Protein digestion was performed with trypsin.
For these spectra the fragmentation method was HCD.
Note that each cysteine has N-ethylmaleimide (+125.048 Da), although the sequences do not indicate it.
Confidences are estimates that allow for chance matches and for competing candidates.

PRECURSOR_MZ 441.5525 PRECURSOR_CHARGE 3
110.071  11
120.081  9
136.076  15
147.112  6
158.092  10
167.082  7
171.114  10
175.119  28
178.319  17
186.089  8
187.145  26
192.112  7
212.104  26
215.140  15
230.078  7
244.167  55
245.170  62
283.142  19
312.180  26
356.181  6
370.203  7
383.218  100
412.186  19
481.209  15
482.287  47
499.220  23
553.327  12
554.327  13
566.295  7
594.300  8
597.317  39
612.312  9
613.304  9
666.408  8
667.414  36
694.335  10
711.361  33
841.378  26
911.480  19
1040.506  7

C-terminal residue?
Arginine, R.

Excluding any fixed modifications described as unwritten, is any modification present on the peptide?
No modifications to list.

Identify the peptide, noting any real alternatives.
PNAESLNDVAHR (confidence 99%)

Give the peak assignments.
110.071: imm H
158.092: y1-NH3
171.114: internal-VA
175.119: y1
186.089: internal-NA
192.112: y3^2
212.104: b2
230.078: internal-ND
283.142: b3
312.180: y2
356.181: y6^2
383.218: y3
412.186: b4
481.209: b5-H2O
482.287: y4
499.220: b5
594.300: b6-H2O
597.317: y5
612.312: b6
613.304: y11^2
694.335: y6-NH3
711.361: y6
841.378: b8
911.480: y8
1040.506: y9